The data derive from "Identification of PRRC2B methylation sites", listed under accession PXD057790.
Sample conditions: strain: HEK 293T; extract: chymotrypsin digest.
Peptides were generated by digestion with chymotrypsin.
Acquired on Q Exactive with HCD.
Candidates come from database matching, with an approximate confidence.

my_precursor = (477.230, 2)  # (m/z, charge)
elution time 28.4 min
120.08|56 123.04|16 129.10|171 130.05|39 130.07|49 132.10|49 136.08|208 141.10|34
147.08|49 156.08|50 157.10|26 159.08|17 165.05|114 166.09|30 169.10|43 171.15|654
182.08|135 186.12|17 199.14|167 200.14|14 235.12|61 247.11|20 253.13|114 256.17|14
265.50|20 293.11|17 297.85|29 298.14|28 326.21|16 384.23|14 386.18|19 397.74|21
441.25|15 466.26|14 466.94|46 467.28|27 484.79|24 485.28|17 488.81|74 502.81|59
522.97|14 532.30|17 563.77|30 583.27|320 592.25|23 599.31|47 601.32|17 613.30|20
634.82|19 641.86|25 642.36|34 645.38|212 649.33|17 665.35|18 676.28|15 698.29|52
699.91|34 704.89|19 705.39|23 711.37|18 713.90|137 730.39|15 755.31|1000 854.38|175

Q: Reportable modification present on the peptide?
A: No.

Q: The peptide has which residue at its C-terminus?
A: Tyrosine, Y.

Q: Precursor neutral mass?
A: Computed: 952.445 Da. Method: (m/z − 1.00728) × 2.

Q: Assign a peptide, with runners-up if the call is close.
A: {"VVGDGRMGY": "almost certain, 99%"}

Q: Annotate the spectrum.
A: 129.10 int. VG-CO | 136.08 imm. Y | 157.10 int. VG | 171.15 a2+ | 182.08 y1+ | 199.14 b2+ | 256.17 b3+ | 386.18 int. GDGR | 583.27 y5+ | 698.29 y6+ | 755.31 y7+ | 854.38 y8+

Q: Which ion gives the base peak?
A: The annotation at m/z 755.31 is y7+, which stands for the last 7 residues (GDGRMGY), charge 1+.

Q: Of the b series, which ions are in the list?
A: b2 and b3.

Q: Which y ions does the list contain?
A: y1, y5, y6, y7 and y8.